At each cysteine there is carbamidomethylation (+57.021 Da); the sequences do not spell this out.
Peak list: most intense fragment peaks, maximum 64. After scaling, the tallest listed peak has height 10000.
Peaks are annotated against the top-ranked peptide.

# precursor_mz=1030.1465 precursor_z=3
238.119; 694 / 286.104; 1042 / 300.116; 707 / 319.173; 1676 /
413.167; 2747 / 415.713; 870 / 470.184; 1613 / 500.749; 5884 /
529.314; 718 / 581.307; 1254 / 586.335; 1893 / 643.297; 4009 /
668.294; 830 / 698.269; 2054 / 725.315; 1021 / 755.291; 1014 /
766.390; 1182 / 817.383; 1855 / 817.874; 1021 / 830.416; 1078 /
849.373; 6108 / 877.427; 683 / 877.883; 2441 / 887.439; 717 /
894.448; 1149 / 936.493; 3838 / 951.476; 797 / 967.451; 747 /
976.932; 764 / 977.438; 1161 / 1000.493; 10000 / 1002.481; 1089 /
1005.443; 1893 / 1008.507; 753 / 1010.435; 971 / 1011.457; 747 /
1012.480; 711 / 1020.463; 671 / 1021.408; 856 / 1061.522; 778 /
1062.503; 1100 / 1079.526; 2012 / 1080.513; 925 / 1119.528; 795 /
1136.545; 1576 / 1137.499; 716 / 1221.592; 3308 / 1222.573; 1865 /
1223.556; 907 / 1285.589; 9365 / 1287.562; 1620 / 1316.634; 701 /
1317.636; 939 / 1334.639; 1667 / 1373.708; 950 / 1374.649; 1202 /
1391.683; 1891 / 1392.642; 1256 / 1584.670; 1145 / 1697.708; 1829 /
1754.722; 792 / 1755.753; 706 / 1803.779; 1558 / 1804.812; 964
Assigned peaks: y3+ at 319.17; y5+ at 529.31; y6+ at 586.34; y8+ at 830.42; y8++ at 415.71; y9+ at 887.44; y10+ at 1000.49; y10++ at 500.75; y13+ at 1285.59; y13++ at 643.30; y16+ at 1584.67; y17++ at 849.37; y18++ at 877.88; y20++ at 976.93; y21++ at 1005.44; b6+ at 581.31; b8+ at 766.39; b9+ at 894.45; b10+ at 951.48; b12+ at 1079.53; b13+ at 1136.55; b15+ at 1334.64; b16+ at 1391.68; y10-CH4SO+ at 936.49; y13-CH4SO+ at 1221.59; y17-CH4SO++ at 817.38; b9-NH3+ at 877.43; b12-H2O+ at 1061.52; b12-NH3+ at 1062.50; b13-NH3+ at 1119.53; b15-H2O+ at 1316.63; b15-NH3+ at 1317.64; b16-NH3+ at 1374.65; int. P[Oxidation]GD at 286.10; int. P[Oxidation]P[Oxidation]GE at 413.17; y20++ isotope at 977.44
Sequence: GPQGLQGQQGGAGPTGP[Oxidation]P[Oxidation]GEP[Oxidation]GDP[Oxidation]GPM[Oxidation]GPIGSR [tentative, 60%]; or GPQGLQGQQGGAGPTGP[Oxidation]P[Oxidation]GEP[Oxidation]GDP[Oxidation]GP[Oxidation]MGPIGSR [speculative, 15%]
Localization is not certain.
Neutral mass: 3087.418 Da

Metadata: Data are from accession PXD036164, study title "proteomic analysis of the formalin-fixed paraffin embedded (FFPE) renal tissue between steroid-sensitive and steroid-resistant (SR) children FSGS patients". Organism(s): Homo sapiens. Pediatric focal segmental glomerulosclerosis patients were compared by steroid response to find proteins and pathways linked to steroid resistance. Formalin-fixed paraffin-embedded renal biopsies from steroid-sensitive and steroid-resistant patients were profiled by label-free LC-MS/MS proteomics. Conditions of this sample: material: kidney biopsy, formalin-fixed paraffin-embedded; clinical group: focal segmental glomerulosclerosis (children). Digested with trypsin. MS instrument: Q Exactive HF | fragmentation: HCD.